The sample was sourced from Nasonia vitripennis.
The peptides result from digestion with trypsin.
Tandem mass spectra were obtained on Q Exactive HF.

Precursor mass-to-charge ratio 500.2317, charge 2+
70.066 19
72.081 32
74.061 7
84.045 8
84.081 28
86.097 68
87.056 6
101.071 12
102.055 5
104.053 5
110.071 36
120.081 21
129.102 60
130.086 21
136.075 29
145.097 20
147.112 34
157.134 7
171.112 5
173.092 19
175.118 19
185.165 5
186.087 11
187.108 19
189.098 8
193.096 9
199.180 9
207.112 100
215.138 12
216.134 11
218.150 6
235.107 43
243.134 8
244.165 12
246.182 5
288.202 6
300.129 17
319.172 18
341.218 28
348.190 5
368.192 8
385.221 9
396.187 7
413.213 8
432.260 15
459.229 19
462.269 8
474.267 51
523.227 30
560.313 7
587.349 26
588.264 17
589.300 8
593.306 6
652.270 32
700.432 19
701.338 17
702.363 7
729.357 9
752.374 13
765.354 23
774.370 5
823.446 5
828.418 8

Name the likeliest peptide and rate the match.
SFLEGM[Oxidation]GSR [near certain]

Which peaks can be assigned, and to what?
207.11 is a2, 86.10 is immonium L/I, 235.11 is b2, 652.27 is y6, 523.23 is y5, 765.35 is y7, 120.08 is immonium F, 459.23 is y5-CH4SO, 175.12 is y1, 319.17 is y3, 84.05 is immonium E-H2O, 102.06 is immonium E, 104.05 is immonium M, 348.19 is b3
Apparently also in the isolation window: GGGQIIPTTR [z=2] - 300.13 is b4, 413.21 is b5, 474.27 is y4, 587.35 is y5, 700.43 is y6